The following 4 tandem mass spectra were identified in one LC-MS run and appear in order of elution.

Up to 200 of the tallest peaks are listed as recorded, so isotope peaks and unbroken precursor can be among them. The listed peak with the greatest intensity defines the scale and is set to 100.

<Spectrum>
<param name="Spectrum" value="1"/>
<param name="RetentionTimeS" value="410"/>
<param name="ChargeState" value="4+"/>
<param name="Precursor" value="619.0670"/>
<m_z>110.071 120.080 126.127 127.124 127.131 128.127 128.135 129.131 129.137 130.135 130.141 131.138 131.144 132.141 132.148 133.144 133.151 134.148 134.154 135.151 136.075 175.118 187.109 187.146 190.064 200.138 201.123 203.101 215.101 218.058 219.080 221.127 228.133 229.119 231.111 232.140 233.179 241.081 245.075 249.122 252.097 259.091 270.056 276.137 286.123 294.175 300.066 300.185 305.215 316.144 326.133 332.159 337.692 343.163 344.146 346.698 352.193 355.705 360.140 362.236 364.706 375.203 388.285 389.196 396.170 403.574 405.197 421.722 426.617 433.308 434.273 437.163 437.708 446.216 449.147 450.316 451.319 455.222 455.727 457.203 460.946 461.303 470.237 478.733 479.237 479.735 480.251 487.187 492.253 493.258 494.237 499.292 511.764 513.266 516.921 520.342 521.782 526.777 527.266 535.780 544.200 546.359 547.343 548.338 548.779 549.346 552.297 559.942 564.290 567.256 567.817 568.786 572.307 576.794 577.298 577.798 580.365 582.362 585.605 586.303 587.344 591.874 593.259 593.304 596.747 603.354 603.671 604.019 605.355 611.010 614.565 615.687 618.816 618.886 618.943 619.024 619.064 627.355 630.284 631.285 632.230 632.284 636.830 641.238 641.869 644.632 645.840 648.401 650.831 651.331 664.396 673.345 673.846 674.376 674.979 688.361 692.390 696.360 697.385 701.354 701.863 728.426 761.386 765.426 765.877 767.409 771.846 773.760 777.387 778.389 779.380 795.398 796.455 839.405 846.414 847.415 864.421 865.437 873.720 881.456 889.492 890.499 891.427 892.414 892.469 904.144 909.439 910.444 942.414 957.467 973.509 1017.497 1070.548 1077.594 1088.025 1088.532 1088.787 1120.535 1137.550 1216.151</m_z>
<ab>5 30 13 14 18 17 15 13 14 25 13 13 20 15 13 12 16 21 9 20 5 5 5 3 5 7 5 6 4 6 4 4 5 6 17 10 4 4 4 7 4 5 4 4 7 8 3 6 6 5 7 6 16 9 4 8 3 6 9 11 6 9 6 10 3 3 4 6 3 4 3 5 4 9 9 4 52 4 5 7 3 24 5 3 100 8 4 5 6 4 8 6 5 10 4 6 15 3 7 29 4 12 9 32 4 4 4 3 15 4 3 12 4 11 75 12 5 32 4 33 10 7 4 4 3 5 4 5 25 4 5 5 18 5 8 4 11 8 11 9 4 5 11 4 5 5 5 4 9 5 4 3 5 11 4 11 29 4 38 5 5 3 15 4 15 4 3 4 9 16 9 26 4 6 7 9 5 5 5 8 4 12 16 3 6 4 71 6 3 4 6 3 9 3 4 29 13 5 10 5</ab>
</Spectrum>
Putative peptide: (tmtpro)-GHGATNDLTFTEEVDMK(tmtpro), very strong, 99%
Modified residues: a TMTpro tag on the N-terminus and a TMTpro tag on K17
Calculated monoisotopic mass: 2472.2452 Da
Peaks accounted for:
| m/z | ion |
|---|---|
| 479.237 | b7++ |
| 577.298 | b9-H2O++ |
| 451.319 | y1+ |
| 697.385 | y3+ |
| 586.303 | b9++ |
| 582.362 | y2+ |
| 120.080 | immonium F |
| 535.780 | b8++ |
| 130.135 | tag reporter |
| 134.148 | tag reporter |
| 131.144 | tag reporter |
| 135.151 | tag reporter |
| 127.131 | tag reporter |
| 128.127 | tag reporter |
| 133.151 | tag reporter |
| 132.141 | tag reporter |
| 765.877 | b12-H2O++ |
| 128.135 | tag reporter |
| 127.124 | tag reporter |
| 129.137 | tag reporter |
| 131.138 | tag reporter |
| 132.148 | tag reporter |
| 130.141 | tag reporter |
| 129.131 | tag reporter |
| 126.127 | tag reporter |
| 133.144 | tag reporter |
| 577.798 | b9-H2O++ 13C |
| 619.064 | precursor++++ |
| 362.236 | b1+ |
| 650.831 | b10-H2O++ |
| 360.140 | internal TEE |
| 343.163 | internal NDL |
| 134.154 | tag reporter |
| 1070.548 | b8+ |
| 479.735 | b7++ 13C |
| 627.355 | b4+ |
| 326.133 | internal EVD-H2O |
| 527.266 | b8-NH3++ |
| 421.722 | b6++ |
| 305.215 | intact tag |
| 499.292 | b2+ |
| 355.705 | b5-H2O++ |
| 839.405 | b13++ |
| 364.706 | b5++ |
| 701.354 | b11-H2O++ |
| 864.421 | y12-H2O++ |
| 614.565 | precursor-H2O++++ |
| 470.237 | b7-H2O++ |
| 110.071 | immonium H |
| 651.331 | b10-H2O++ 13C |
| 433.308 | y1-H2O+ |
| 796.455 | y4+ |
| 957.467 | b7+ |
| 344.146 | internal EVD |
| 526.777 | b8-H2O++ |

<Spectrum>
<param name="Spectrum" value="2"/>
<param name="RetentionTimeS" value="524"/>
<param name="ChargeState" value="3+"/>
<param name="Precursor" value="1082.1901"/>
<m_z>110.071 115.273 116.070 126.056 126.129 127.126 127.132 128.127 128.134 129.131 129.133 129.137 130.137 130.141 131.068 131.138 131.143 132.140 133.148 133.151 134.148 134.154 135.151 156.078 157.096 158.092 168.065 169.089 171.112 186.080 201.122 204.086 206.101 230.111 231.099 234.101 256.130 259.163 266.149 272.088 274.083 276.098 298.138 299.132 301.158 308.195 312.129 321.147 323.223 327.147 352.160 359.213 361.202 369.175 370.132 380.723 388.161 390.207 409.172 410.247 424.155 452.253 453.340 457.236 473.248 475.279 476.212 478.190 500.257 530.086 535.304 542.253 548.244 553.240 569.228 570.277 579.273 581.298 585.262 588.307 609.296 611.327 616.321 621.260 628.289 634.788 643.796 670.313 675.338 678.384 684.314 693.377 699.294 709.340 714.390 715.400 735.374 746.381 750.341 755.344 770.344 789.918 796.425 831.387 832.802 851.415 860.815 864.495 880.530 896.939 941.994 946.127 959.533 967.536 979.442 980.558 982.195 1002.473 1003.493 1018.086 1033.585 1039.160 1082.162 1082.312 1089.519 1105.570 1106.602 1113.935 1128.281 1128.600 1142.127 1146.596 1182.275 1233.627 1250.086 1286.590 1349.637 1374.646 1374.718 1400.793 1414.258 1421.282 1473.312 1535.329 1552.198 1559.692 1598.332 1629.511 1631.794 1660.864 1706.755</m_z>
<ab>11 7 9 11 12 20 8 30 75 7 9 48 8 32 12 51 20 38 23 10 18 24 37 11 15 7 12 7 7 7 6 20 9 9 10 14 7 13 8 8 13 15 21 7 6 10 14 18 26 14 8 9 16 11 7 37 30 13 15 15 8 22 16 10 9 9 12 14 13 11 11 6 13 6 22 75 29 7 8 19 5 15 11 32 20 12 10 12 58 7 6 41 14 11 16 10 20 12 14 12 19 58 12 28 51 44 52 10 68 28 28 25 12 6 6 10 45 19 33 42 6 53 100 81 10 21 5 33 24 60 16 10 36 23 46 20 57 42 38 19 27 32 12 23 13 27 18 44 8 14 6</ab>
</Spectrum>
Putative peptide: (tmtpro)-M(ox)SYEGPTAEVVEVSAGGDLSQAASPTGASR, strong, 90%
Modified residues: a TMTpro tag on the N-terminus and oxidation on M1
Calculated monoisotopic mass: 3243.5526 Da
Peaks accounted for:
| m/z | ion |
|---|---|
| 128.134 | tag reporter |
| 675.338 | y7+ |
| 131.138 | tag reporter |
| 129.137 | tag reporter |
| 1374.646 | y15+ |
| 132.140 | tag reporter |
| 135.151 | tag reporter |
| 130.141 | tag reporter |
| 128.127 | tag reporter |
| 831.387 | b4+ |
| 134.154 | tag reporter |
| 133.148 | tag reporter |
| 452.253 | b1+ |
| 127.126 | tag reporter |
| 131.143 | tag reporter |
| 1286.590 | b9+ |
| 588.307 | y6+ |
| 134.148 | tag reporter |
| 390.207 | y4+ |
| 126.129 | tag reporter |
| 746.381 | y8+ |
| 133.151 | tag reporter |
| 129.133 | tag reporter |
| 473.248 | y10++ |
| 1631.794 | y18+ |
| 130.137 | tag reporter |
| 127.132 | tag reporter |
| 158.092 | y1-NH3+ |
| 129.131 | tag reporter |

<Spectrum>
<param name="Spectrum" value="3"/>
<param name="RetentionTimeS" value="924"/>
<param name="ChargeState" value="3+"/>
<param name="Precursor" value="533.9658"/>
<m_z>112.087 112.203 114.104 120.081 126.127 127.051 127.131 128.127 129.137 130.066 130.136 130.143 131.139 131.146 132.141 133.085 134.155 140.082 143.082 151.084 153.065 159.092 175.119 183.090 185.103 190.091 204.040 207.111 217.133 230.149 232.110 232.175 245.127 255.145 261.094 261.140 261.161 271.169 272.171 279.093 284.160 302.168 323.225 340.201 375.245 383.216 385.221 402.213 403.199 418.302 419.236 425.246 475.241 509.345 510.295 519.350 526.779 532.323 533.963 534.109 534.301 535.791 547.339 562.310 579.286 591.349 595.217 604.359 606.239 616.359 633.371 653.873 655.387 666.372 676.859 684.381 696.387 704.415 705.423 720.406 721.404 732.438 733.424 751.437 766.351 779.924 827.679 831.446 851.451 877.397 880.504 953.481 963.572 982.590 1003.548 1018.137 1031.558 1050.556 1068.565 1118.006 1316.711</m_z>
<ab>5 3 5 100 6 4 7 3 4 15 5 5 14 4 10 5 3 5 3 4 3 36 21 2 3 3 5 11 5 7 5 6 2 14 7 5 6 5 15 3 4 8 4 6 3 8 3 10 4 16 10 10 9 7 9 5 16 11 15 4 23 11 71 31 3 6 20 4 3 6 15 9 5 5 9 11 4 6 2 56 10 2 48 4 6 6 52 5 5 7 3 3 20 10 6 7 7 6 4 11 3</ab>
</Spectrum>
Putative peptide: (tmtpro)-LEWFSTLFPR, very strong, 99%
Modified residues: a TMTpro tag on the N-terminus
Calculated monoisotopic mass: 1598.8782 Da
Peaks accounted for:
| m/z | ion |
|---|---|
| 120.081 | immonium F |
| 547.339 | b2+ |
| 720.406 | y6+ |
| 733.424 | b3+ |
| 159.092 | immonium W |
| 534.301 | precursor+++ 13C |
| 175.119 | y1+ |
| 418.302 | b1+ |
| 533.963 | precursor+++ |
| 272.171 | y2+ |
| 633.371 | y5+ |
| 131.139 | tag reporter |
| 255.145 | y2-NH3+ |
| 532.323 | y4+ |
| 721.404 | y6+ 13C |
| 419.236 | y3+ |
| 132.141 | tag reporter |
| 402.213 | y3-NH3+ |
| 127.131 | tag reporter |
| 126.127 | tag reporter |
| 1050.556 | b6-H2O+ |
| 261.161 | internal LF |
| 130.136 | tag reporter |
| 112.087 | immonium R-NH3 |
| 130.143 | tag reporter |
| 519.350 | a2+ |
| 217.133 | internal FP-CO |
| 1068.565 | b6+ |
| 129.137 | tag reporter |
| 131.146 | tag reporter |
| 128.127 | tag reporter |
| 134.155 | tag reporter |
| 245.127 | internal FP |

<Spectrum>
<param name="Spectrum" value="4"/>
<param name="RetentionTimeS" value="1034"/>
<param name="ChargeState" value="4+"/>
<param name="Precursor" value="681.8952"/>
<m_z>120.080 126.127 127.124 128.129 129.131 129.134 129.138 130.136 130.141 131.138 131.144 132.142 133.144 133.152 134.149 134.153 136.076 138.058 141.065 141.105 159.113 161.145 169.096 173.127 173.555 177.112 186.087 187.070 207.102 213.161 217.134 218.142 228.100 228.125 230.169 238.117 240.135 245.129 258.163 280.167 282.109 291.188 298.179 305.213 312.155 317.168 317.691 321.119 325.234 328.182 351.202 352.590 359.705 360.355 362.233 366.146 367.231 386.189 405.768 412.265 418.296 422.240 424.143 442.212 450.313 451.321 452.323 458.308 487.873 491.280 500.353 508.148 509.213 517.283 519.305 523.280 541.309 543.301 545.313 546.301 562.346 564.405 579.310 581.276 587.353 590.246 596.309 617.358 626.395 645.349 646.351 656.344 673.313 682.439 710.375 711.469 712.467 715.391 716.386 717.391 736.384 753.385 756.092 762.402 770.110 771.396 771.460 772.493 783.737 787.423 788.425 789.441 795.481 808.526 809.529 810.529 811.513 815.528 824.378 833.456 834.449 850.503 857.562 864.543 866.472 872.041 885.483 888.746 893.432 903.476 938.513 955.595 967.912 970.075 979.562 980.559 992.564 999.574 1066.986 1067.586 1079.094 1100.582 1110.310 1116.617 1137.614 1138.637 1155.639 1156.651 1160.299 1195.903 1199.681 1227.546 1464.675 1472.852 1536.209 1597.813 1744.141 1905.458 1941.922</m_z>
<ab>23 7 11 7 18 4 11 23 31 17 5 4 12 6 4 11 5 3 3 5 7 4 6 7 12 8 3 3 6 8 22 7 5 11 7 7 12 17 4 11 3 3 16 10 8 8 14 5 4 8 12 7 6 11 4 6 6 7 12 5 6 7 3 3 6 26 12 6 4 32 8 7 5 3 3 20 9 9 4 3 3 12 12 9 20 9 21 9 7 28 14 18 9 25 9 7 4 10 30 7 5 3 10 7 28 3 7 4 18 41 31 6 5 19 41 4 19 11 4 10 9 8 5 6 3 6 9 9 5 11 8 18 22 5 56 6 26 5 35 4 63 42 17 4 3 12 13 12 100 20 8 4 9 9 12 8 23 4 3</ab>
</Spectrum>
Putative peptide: (tmtpro)-GEPGAAPLSAPAFSLVFPFLK(tmtpro), very strong, 99%
Modified residues: a TMTpro tag on the N-terminus and a TMTpro tag on K21
Calculated monoisotopic mass: 2723.5548 Da
Peaks accounted for:
| m/z | ion |
|---|---|
| 979.562 | b8-H2O+ |
| 787.423 | b6+ |
| 491.280 | b2+ |
| 130.141 | tag reporter |
| 788.425 | b6+ 13C |
| 716.386 | b5+ |
| 645.349 | b4+ |
| 451.321 | y1+ |
| 130.136 | tag reporter |
| 120.080 | immonium F |
| 808.526 | y4+ |
| 129.131 | tag reporter |
| 955.595 | y5+ |
| 131.138 | tag reporter |
| 298.179 | internal PLS |
| 646.351 | b4+ 13C |
| 1155.639 | b10+ |
| 564.405 | y2+ |
| 240.135 | internal AAP |
| 1156.651 | b10+ 13C |
| 133.144 | tag reporter |
| 452.323 | y1+ 13C |
| 134.153 | tag reporter |
| 127.124 | tag reporter |
| 280.167 | internal PLS-H2O |
| 129.138 | tag reporter |
| 305.213 | intact tag |
| 617.358 | a4+ |
| 717.391 | b5+ 13C |
| 128.129 | tag reporter |
| 126.127 | tag reporter |
| 711.469 | y3+ |
| 133.152 | tag reporter |
| 980.559 | b8-H2O+ 13C |
| 131.144 | tag reporter |
| 712.467 | y3+ 13C |
| 134.149 | tag reporter |
| 362.233 | b1+ |
| 132.142 | tag reporter |
| 129.134 | tag reporter |
| 866.472 | b7-H2O+ |
| 1137.614 | b10-H2O+ |

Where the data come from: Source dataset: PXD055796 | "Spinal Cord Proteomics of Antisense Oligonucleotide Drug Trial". Derived from Homo sapiens. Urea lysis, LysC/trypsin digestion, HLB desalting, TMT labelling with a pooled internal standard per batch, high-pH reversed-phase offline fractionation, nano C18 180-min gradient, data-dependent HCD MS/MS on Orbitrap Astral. Recorded for this sample: run type: fraction series; material: spinal cord tissue; extract: high-pH reversed-phase peptide fraction; fraction: 54. Enzymatic digestion was performed using trypsin. Acquired on Orbitrap Astral with HCD.